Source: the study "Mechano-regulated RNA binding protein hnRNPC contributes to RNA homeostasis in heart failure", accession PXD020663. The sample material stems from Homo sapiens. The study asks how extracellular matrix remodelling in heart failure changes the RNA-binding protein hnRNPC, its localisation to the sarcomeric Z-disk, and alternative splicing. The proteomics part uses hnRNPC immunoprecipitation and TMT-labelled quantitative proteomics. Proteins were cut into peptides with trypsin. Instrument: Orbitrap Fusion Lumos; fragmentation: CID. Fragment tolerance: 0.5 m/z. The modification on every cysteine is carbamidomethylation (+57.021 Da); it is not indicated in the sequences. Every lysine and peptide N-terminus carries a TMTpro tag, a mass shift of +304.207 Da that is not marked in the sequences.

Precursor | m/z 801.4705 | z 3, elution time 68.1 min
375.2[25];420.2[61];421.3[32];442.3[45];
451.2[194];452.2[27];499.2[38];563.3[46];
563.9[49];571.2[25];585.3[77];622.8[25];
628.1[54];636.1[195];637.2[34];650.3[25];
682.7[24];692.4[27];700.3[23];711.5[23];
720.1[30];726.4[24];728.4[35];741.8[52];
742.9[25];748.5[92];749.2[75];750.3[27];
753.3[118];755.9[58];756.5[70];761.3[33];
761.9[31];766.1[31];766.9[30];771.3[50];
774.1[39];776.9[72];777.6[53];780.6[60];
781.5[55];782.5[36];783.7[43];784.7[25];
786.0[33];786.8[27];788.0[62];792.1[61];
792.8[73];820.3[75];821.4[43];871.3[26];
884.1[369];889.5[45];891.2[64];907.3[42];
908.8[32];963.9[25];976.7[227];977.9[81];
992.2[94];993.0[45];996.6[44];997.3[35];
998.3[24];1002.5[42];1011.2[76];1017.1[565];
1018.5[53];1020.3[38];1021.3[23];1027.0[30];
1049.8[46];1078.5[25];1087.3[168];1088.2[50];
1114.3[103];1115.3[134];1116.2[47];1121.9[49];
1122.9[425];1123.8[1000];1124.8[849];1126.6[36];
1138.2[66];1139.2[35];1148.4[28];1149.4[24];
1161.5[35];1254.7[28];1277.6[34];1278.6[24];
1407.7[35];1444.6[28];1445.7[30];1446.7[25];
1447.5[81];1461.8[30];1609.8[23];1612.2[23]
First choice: DTDIASLQEELKK - confident
Mods: only the fixed ones
Chemical formula: C87[13C]21H183N19[15N]6O34
Bonds covered: 10 of 12
Fragment ions: 884.1 y10^2; 976.7 b12^2; 636.1 b3; 451.2 y1; 992.2 y12^2; 748.5 y7^2; 749.2 b4; 820.3 b5; 420.2 b1; 996.6 y3; 821.4 b5 iso1; 907.3 b6; 1020.3 b7; 1277.6 b9; 637.2 b3 iso1; 1148.4 b8; 1254.7 y5; 452.2 y1 iso1; 750.3 b4 iso1; 1149.4 b8 iso1; 1278.6 b9 iso1; 1021.3 b7 iso1